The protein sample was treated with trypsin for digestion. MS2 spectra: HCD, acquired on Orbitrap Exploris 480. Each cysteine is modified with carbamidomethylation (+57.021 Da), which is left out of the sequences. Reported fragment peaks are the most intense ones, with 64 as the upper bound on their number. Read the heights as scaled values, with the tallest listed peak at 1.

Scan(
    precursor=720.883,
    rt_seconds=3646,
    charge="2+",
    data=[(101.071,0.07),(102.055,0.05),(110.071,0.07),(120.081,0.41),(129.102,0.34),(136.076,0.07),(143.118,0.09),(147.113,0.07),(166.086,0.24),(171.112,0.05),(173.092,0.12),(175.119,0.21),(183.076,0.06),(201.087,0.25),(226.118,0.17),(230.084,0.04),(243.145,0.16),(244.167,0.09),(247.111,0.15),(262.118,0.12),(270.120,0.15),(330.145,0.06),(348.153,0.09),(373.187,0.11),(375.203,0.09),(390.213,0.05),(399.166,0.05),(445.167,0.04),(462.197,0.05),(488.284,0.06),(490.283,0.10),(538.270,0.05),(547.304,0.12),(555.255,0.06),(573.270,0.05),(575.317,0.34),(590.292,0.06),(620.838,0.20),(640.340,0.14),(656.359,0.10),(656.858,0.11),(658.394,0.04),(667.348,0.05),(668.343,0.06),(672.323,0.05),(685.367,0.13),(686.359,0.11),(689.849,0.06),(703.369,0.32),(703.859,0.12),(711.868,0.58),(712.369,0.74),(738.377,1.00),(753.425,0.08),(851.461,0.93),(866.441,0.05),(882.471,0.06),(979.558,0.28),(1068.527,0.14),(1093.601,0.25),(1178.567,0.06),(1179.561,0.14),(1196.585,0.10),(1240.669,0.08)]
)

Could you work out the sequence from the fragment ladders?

The neutral mass of the precursor (m/z 720.883, 2+) is 1439.751 Da.

From a start of water plus a proton (19.018), the y ions read from the C-terminal end:
y1 175.119: +156.101 = R
y3 375.203: +200.084 = a gap that fits A + E (order open)
y4 488.284: +113.081 = L/I
y5 575.317: +87.033 = S
y6 738.377: +163.060 = Y
y7 851.461: +113.084 = L/I
y8 979.558: +128.097 = K
y9 1093.601: +114.043 = N
y10 1240.669: +147.068 = F
From the last y ion to the intact peptide (MH+): 200.09 = a gap that fits A + E (order open)

b series, N-terminal end first, starting from the mass of a proton (1.007):
b2 201.087: +200.080 = a gap that fits A + E (order open)
b3 348.153: +147.066 = F
b4 462.197: +114.044 = N
b5 590.292: +128.095 = K
b6 703.369: +113.077 = L/I
b7 866.441: +163.072 = Y

What the steps support is [200.080 Da]FNKLYSL[200.084 Da]R; they leave the rest open. Read L as L or I.

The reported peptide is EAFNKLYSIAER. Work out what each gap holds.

200.080: EA, 200.080 by calculation
200.084: AE, 200.080 by calculation
Its calculated mass is 1439.741 Da, and the precursor gives 1439.751.

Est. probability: 90%
Labelled peaks: 102.055 a1, 120.081 imm(F), 136.076 imm(Y), 173.092 a2, 175.119 y1, 183.076 b2-H2O, 201.087 b2, 243.145 int(NK), 262.118 int(FN), 330.145 b3-H2O, 348.153 b3, 375.203 y3, 390.213 int(FNK), 445.167 b4-NH3, 462.197 b4, 488.284 y4, 490.283 y8++, 547.304 y9++, 573.270 b5-NH3, 575.317 y5, 590.292 b5, 620.838 y10++, 656.359 y11++, 656.858 y11++ M+1, 685.367 b6-H2O, 686.359 b6-NH3, 703.369 b6, 711.868 prec-H2O++, 712.369 prec-NH3++, 738.377 y6, 851.461 y7, 866.441 b7, 979.558 y8, 1093.601 y9, 1240.669 y10
Probably mixed in: VM[Oxidation]QGEEIGTLVHN [z=2] - 247.111 b2, 270.120 y2, 640.340 y6, 753.425 y7, 882.471 y8, 1068.527 y10, 1196.585 y11